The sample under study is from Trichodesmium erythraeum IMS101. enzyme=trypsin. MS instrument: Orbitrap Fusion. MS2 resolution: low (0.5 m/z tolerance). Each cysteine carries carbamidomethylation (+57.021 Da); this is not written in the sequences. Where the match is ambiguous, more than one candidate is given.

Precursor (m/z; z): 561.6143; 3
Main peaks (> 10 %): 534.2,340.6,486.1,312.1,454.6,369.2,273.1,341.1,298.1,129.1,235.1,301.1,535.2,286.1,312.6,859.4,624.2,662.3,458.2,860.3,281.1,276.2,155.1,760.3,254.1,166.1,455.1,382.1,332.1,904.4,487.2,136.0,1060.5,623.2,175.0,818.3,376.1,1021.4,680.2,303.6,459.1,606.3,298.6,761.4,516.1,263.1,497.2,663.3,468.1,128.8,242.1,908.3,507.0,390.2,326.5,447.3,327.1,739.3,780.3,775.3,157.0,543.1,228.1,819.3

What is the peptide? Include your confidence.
{"HYANHGVELKPGVDF": "very high"}

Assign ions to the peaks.
534.2 [y5] | 340.6 [b6^2] | 486.1 [b4] | 312.1 [b5^2] | 454.6 [b8^2] | 273.1 [a2] | 301.1 [b2] | 535.2 [y5 isotope] | 624.2 [b11^2] | 662.3 [y6] | 458.2 [a4] | 281.1 [y2] | 166.1 [y1] | 904.4 [y8] | 487.2 [b4 isotope] | 136.0 [Y immonium] | 1060.5 [y10] | 623.2 [b5] | 1021.4 [b9] | 680.2 [b6] | 516.1 [y14^3 or y5-18] | 263.1 [y2-18] | 468.1 [b4-18] | 908.3 [b8] | 390.2 [b7^2]

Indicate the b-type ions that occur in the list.
b2, b4, b5, b6, b7, b8, b9 and b11.

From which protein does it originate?
Cob(I)yrinic acid a,c-diamide adenosyltransferase (Tery_4685, Q10VS5), residues 363 to 377.